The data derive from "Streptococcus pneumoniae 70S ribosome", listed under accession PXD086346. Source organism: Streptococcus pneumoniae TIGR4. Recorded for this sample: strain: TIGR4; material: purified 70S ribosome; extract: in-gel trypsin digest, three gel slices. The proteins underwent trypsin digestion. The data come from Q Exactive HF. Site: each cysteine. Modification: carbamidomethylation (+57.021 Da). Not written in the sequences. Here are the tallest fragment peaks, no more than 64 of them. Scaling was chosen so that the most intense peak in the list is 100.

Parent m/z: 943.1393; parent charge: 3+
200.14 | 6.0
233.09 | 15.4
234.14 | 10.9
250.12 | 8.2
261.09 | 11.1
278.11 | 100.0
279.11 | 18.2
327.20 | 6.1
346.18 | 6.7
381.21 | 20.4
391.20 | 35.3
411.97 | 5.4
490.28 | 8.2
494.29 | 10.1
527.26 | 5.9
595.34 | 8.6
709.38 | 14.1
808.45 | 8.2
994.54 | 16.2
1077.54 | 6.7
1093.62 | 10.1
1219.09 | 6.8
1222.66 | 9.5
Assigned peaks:
m/z 234.14: y2 +SK
m/z 381.21: y3 +F
m/z 494.29: y4 +L
m/z 595.34: y5 +T
m/z 709.38: y6 +N
m/z 808.45: y7 +V
m/z 994.54: y9 +SV
m/z 1093.62: y10 +V
m/z 1222.66: y11 +E
m/z 1219.09: y22^2+
m/z 278.11: b2 +YN
m/z 391.20: b3 +I
m/z 261.09: b2-17
m/z 250.12: a2
m/z 327.20: NIV internal
Match: YNIVLANSDEDNEKEVSVVNTLFSK
How sure: 99%
Modifications: none
Elemental formula: C123H195N31O45
Calculated monoisotopic mass: 2826.3923 Da
Matched intensity: 79%
Backbone bonds with an ion: 11 of 24
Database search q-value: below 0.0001
Protein match: Catabolite control protein A (ccpA, A0A0H2URS9)
Taxon: Streptococcus pneumoniae
Residues whose order the peaks leave open: Y1-N2, V4-K14, S17-V18, S24-K25